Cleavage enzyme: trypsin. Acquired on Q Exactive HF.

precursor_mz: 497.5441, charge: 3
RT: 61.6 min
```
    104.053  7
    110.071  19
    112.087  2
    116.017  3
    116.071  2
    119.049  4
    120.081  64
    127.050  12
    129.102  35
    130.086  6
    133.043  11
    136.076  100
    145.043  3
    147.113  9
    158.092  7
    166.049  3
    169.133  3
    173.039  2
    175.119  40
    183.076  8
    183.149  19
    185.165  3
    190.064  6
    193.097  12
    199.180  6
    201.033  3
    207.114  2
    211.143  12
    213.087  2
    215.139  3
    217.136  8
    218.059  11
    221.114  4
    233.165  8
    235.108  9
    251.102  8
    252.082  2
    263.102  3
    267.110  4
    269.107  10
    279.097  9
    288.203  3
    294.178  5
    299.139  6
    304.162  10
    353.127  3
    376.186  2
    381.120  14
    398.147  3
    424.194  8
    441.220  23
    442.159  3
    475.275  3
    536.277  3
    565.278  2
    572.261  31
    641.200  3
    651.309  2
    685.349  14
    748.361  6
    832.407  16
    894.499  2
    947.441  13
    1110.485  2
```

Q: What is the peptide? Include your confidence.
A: C(cam)GYYDFLMHER
Confidence in the match: secure, 99%

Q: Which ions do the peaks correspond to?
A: 104.053 -> immonium M, 110.071 -> immonium H, 112.087 -> immonium R-17, 120.081 -> immonium F, 133.043 -> a_1, 136.076 -> immonium Y, 158.092 -> y_1-17, 175.119 -> y_1, 190.064 -> a_2, 218.059 -> b_2, 221.114 -> y_3(2+), 235.108 -> internal DF-28, 251.102 -> internal YD-28, 263.102 -> internal DF, 267.110 -> internal HE, 269.107 -> internal MH, 279.097 -> internal YD, 304.162 -> y_2, 353.127 -> a_3, 376.186 -> internal DFL, 381.120 -> b_3, 398.147 -> internal MHE, 424.194 -> y_3-17, 441.220 -> y_3, 442.159 -> internal YYD, 572.261 -> y_4, 641.200 -> b_5-18, 685.349 -> y_5, 832.407 -> y_6, 947.441 -> y_7